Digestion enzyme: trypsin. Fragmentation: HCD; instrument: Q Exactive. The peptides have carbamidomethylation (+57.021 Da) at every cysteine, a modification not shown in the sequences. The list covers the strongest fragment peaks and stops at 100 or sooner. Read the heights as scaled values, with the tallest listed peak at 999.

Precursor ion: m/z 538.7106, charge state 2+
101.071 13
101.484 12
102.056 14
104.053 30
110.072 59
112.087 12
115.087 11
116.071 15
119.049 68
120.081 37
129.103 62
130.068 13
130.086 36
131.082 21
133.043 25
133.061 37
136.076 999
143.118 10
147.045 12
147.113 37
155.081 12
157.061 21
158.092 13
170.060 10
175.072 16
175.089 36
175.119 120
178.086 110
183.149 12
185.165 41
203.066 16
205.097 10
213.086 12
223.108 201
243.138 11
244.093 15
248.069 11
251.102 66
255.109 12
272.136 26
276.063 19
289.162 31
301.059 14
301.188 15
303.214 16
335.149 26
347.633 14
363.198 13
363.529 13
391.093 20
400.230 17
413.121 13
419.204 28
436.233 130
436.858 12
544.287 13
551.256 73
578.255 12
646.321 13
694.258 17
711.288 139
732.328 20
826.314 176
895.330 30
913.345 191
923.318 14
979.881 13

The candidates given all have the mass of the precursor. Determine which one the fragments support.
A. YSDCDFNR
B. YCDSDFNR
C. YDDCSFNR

Option A.

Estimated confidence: very high
Fragment assignments: 112.087 immonium R-NH3, 120.081 immonium F, 133.043 immonium C(cam), 136.076 immonium Y, 158.092 y1-NH3, 175.072 int. SD-CO, 175.119 y1, 203.066 int. SD, 223.108 a2, 248.069 int. DC-CO, 251.102 b2, 272.136 y2-NH3, 276.063 int. DC, 289.162 y2, 347.633 y5-NH3^2, 391.093 int. DCD, 419.204 y3-NH3, 436.233 y3, 551.256 y4, 694.258 y5-NH3, 711.288 y5, 826.314 y6, 895.330 y7-H2O, 913.345 y7